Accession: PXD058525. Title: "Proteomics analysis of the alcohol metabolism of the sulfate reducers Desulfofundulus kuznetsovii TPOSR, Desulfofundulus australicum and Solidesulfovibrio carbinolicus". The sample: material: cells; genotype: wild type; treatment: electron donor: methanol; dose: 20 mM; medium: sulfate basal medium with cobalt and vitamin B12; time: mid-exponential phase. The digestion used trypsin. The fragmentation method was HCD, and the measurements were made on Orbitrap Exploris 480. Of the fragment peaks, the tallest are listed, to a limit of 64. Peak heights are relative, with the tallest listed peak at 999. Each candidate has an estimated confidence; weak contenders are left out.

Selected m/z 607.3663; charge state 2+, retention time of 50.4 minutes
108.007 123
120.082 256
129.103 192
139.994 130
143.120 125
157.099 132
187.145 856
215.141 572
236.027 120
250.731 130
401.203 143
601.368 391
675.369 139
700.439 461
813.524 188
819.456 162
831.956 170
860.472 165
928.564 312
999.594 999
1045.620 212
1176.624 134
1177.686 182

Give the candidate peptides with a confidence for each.
TLADIVALIER
How sure: firm, 99%

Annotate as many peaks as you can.
* 601.368 = y5
* 700.439 = y6
* 813.524 = y7
* 928.564 = y8
* 999.594 = y9
* 215.141 = b2
* 401.203 = b4
* 187.145 = a2

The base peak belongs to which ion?
m/z 999.594 is assigned as y9, that is, the last 9 residues (ADIVALIER), charge 1+.

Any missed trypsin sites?
The peptide contains none.

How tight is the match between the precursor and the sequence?
Theoretical m/z = 607.3612, thus error = +8.4 ppm.

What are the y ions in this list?
y5, y6, y7, y8 and y9.